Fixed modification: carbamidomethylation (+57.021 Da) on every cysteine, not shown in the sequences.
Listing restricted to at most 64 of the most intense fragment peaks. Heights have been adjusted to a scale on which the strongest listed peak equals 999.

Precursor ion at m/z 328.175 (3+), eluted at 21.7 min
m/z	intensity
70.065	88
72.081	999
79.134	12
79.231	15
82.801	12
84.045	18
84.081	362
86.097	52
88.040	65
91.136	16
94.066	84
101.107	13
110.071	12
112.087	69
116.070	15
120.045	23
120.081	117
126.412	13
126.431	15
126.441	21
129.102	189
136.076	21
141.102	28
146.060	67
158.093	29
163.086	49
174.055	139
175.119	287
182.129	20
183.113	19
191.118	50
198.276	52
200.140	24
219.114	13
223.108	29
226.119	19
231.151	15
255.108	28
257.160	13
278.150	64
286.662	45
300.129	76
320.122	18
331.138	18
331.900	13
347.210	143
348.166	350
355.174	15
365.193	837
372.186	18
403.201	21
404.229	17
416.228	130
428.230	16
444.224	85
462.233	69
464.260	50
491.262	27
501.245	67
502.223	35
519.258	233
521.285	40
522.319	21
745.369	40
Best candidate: KAFDGVW(kyn)R
Probability: 90%
Alternatives: none
PTMs: oxidation to kynurenine on W7 | Chemical formula: C45H67N13O12 | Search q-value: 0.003 | Measured neutral mass: 981.503 Da | Residues the ladder does not order: K1-A2
Assignments: imm. V (72.081); y2 (365.193); imm. K-NH3 (84.081); y2-NH3 (348.166); y1 (175.119); b5 (519.258); b3 (347.210); imm. F (120.081); b4-H2O (444.224); b4 (462.233); imm. R-NH3 (112.087); b5-H2O (501.245); imm. D (88.040); y3 (464.260); internal AF-CO (191.118); y4 (521.285); b5-NH3 (502.223); y1-NH3 (158.093); b4-NH3²⁺ (223.108); a5 (491.262); b2 (200.140); b2-H2O (182.129); b2-NH3 (183.113); internal FDG (320.122); internal AF (219.114); a1 (101.107)

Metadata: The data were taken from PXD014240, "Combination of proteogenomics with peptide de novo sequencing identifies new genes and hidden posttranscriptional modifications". This sample is of Sordaria macrospora origin. The sample: strain: R19027 (wild type); genotype: wild type; genome: PRJNA391581; material: mycelium; time: 7 days; medium: BMM liquid medium; method: trypsin digestion, pH 8. Digest: trypsin.